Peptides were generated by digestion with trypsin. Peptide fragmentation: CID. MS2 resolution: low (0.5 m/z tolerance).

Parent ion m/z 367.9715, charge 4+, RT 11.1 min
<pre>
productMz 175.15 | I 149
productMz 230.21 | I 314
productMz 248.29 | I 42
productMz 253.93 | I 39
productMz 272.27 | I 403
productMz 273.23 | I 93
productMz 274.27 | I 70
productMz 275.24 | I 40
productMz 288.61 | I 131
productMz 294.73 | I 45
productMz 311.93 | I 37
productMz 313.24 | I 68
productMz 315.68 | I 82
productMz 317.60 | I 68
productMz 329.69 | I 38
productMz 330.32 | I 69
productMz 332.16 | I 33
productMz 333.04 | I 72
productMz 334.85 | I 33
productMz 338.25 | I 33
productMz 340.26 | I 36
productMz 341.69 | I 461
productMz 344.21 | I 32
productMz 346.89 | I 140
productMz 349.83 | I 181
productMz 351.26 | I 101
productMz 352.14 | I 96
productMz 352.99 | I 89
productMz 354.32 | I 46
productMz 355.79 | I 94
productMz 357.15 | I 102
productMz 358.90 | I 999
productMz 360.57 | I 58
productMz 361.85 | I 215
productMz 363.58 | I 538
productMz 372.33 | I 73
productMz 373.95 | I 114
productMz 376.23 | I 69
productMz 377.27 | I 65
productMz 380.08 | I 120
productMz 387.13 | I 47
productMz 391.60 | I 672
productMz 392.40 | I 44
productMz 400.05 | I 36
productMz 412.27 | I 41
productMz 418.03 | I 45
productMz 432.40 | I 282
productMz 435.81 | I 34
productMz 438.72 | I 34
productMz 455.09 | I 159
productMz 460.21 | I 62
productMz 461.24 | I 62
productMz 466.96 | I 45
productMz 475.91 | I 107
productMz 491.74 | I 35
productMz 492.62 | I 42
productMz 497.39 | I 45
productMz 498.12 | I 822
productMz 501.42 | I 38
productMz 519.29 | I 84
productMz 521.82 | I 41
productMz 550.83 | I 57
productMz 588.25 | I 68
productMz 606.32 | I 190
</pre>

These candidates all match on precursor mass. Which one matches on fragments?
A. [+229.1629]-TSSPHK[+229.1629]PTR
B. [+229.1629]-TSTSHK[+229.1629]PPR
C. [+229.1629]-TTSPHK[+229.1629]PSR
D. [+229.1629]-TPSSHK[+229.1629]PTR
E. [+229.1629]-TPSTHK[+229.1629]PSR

Answer B: [+229.1629]-TSTSHK[+229.1629]PPR.

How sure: confident, 99%
Fragment annotation:
y(1) 175.15
y(2) 272.27
y(3)-H2O or y(7)(3+) 351.26
y(5)(2+) or b(8)(3+) 432.40
y(6)(2+) 475.91
b(3) 519.29
b(4) 606.32